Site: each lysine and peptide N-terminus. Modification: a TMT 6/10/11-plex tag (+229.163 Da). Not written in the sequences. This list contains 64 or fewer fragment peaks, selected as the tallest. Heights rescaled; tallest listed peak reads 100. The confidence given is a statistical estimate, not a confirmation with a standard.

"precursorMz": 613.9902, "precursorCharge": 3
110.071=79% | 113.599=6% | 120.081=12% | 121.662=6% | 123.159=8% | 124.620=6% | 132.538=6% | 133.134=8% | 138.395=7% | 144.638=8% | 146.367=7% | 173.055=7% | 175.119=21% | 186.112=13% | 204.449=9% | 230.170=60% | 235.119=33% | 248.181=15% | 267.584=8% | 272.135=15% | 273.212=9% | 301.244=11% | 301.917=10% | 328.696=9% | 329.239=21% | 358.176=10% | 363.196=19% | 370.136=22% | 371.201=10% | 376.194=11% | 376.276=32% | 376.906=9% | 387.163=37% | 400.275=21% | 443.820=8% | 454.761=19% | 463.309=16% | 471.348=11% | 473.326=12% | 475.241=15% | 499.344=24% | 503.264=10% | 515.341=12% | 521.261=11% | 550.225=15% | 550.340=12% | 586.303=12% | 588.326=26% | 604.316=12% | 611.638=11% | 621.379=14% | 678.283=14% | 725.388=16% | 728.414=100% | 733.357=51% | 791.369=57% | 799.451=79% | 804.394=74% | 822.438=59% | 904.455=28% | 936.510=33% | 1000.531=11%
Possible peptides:
- DTGTEALTPHIWNR (99%)
Formula: C78[13C]4H127N22[15N]O25
Calculated monoisotopic mass: 1838.9478 Da
Cleavages seen: 9 of 13
From protein: Proline rich coiled-coil 2A (PRRC2A, A0A8C0MFG3)
Protein positions: 1605-1618
Taxon: Canis lupus
Measured neutral mass: 1838.949 Da
Residues the ladder does not order: D1-G3, L7-T8, W12-N13
Fragment matches:
110.071=79% = immonium H | 113.599=6% = unassigned | 120.081=12% = unassigned | 121.662=6% = unassigned | 123.159=8% = unassigned | 124.620=6% = unassigned | 132.538=6% = unassigned | 133.134=8% = unassigned | 138.395=7% = unassigned | 144.638=8% = unassigned | 146.367=7% = unassigned | 173.055=7% = unassigned | 175.119=21% = y1 | 186.112=13% = unassigned | 204.449=9% = unassigned | 230.170=60% = tag ion | 235.119=33% = unassigned | 248.181=15% = unassigned | 267.584=8% = unassigned | 272.135=15% = y2-NH3 | 273.212=9% = unassigned | 301.244=11% = unassigned | 301.917=10% = unassigned | 328.696=9% = unassigned | 329.239=21% = unassigned | 358.176=10% = unassigned | 363.196=19% = y5++ | 370.136=22% = unassigned | 371.201=10% = unassigned | 376.194=11% = unassigned | 376.276=32% = unassigned | 376.906=9% = unassigned | 387.163=37% = unassigned | 400.275=21% = unassigned | 443.820=8% = unassigned | 454.761=19% = unassigned | 463.309=16% = unassigned | 471.348=11% = unassigned | 473.326=12% = unassigned | 475.241=15% = y3 | 499.344=24% = unassigned | 503.264=10% = b3 | 515.341=12% = unassigned | 521.261=11% = unassigned | 550.225=15% = unassigned | 550.340=12% = unassigned | 586.303=12% = b4-H2O | 588.326=26% = y4 | 604.316=12% = b4 | 611.638=11% = unassigned | 621.379=14% = unassigned | 678.283=14% = unassigned | 725.388=16% = y5 | 728.414=100% = unassigned | 733.357=51% = b5 | 791.369=57% = unassigned | 799.451=79% = unassigned | 804.394=74% = b6 | 822.438=59% = y6 | 904.455=28% = unassigned | 936.510=33% = unassigned | 1000.531=11% = unassigned

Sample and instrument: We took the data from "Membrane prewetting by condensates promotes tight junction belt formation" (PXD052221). This sample is of Canis lupus familiaris origin. Conditions of this sample: strain: MDCK-II. The proteins had been digested by trypsin. Source instrument: Orbitrap Fusion Lumos.